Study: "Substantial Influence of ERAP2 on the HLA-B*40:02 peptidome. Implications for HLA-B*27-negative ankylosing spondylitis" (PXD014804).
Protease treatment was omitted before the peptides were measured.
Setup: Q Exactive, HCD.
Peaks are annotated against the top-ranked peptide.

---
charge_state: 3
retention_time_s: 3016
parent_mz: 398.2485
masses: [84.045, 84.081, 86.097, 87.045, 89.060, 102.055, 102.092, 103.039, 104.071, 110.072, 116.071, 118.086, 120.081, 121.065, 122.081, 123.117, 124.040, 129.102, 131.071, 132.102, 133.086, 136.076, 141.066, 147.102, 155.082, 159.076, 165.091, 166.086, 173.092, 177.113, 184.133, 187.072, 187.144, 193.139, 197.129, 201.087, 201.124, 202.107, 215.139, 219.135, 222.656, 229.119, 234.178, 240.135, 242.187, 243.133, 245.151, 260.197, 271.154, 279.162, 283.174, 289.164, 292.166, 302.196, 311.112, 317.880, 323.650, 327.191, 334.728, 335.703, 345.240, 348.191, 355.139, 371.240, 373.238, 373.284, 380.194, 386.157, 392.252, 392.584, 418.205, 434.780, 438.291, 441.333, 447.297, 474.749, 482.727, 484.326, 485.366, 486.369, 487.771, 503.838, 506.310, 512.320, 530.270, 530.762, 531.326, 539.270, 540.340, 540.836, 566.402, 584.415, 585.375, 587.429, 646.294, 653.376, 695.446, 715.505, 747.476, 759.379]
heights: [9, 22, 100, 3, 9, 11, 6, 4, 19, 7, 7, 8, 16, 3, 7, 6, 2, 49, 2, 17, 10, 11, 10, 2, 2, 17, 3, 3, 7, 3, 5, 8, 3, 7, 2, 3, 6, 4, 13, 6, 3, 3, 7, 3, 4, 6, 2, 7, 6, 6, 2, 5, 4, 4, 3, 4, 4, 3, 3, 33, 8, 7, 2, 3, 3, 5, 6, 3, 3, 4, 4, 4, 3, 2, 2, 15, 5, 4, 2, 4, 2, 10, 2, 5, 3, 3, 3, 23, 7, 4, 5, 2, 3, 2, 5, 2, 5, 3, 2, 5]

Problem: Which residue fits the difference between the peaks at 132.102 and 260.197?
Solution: The peaks are 128.095 apart, matching lysine (K) with residue mass 128.095.

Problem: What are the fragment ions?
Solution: 132.102 y(1)+ +L; 260.197 y(2)+ +K; 373.284 y(3)+ +L; 187.144 y(3)++; 486.369 y(4)+ +L; 715.505 y(6)+ +KT; 503.838 y(8)++ +YK; 187.072 b(2)+ +GE; 531.326 b(9)++; 242.187 y(2)-H2O+; 159.076 a(2)+; 392.252 parent-H2O+++; 84.045 imm(E-H2O); 84.081 imm(K-NH3); 86.097 imm(L/I); 102.055 imm(E); 136.076 imm(Y); 392.584 parent-H2O+++ isotope

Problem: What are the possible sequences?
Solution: GEYKKTLLKL, probability 99%